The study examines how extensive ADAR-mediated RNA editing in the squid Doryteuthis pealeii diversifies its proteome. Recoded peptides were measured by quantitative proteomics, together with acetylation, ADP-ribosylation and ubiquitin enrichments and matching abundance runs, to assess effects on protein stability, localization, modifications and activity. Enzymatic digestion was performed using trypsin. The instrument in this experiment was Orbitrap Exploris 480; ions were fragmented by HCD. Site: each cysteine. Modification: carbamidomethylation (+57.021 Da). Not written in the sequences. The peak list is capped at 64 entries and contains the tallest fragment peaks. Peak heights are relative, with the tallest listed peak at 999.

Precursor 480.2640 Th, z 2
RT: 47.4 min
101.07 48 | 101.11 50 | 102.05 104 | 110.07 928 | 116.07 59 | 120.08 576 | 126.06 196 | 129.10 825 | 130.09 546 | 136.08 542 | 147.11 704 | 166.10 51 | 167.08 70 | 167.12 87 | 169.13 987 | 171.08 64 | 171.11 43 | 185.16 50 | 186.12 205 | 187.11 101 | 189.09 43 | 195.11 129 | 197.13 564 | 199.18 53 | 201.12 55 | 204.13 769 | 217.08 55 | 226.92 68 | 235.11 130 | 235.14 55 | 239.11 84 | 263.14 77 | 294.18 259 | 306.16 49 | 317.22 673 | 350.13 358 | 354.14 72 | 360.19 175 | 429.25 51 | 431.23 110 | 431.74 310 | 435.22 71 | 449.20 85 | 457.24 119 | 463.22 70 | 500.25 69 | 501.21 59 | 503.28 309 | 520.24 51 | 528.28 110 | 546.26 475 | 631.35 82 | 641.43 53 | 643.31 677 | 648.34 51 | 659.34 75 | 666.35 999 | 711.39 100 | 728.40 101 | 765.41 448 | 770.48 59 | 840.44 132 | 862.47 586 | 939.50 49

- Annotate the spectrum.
  147.11 y1; 204.13 y2; 317.22 y3; 503.28 y5; 666.35 y6; 765.41 y7; 862.47 y8; 431.74 y8(2+); 195.11 b2; 294.18 b3; 457.24 b4; 528.28 b5; 643.31 b6; 129.10 y1-H2O; 130.09 y1-NH3; 186.12 y2-H2O; 187.11 y2-NH3; 648.34 y6-H2O; 167.12 a2; 429.25 a4; 169.13 internal PV-CO; 171.11 internal LG; 197.13 internal PV; 235.11 internal YA; 235.14 internal VY-CO; 263.14 internal VY; 350.13 internal YAD; 360.19 internal PVY; 431.23 internal PVYA; 449.20 internal VYAD; 463.22 internal YADL; 546.26 internal PVYAD; 659.34 internal PVYADL; 101.11 immonium K; 136.08 immonium Y

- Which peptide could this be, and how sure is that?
  PPVYADLGK [almost certain]

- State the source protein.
  Voltage-dependent anion-selective channel protein (P82945), residues 2 to 10.